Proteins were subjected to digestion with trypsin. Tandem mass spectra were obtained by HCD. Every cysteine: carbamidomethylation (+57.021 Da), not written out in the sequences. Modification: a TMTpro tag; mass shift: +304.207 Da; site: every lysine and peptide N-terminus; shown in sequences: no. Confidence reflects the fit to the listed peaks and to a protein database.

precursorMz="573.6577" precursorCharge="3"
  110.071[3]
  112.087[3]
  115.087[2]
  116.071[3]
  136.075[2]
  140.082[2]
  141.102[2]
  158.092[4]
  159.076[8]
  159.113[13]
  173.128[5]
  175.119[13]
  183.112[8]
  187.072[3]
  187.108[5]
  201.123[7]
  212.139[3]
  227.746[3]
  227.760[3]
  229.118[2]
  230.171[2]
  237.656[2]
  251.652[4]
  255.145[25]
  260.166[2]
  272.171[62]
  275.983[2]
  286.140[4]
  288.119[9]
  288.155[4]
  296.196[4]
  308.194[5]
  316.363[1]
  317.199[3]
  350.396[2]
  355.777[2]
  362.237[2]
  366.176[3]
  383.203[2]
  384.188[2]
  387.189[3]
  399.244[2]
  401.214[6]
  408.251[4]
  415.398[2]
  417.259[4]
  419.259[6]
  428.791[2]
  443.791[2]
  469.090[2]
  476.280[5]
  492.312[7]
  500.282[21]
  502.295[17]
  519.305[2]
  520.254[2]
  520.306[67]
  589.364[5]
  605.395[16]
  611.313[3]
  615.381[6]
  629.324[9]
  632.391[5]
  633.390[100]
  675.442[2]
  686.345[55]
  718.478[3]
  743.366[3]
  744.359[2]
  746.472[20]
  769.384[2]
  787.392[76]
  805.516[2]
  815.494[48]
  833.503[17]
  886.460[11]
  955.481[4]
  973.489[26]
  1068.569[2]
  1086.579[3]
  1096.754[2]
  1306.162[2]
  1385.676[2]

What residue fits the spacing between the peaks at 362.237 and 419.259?
The residue mass of glycine (G) is 57.021, which matches the gap of 57.022.

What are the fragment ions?
175.12: y1
272.17: y2
401.21: y3
500.28: y4
629.32: y5
686.35: y6
787.39: y7
886.46: y8
973.49: y9
1086.58: y10
362.24: b1
419.26: b2
520.31: b3
633.39: b4
746.47: b5
833.50: b6
158.09: y1-NH3
255.15: y2-NH3
383.20: y3-H2O
384.19: y3-NH3
611.31: y5-H2O
769.38: y7-H2O
955.48: y9-H2O
1068.57: y10-H2O
502.30: b3-H2O
615.38: b4-H2O
815.49: b6-H2O
492.31: a3
605.40: a4
718.48: a5
159.08: int GT
159.11: int SV-CO
173.13: int LS-CO
183.11: int LS-H2O
187.07: int GE
187.11: int SV
201.12: int LS
229.12: int EV
286.14: int GEV
288.12: int TGE
288.16: int SVT
387.19: int VTGE
112.09: Imm-R-NH3

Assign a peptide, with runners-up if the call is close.
GGTLLSVTGEVEPR [firm]

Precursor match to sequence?
With a calculated m/z of 573.6584, the error comes to -1.3 ppm.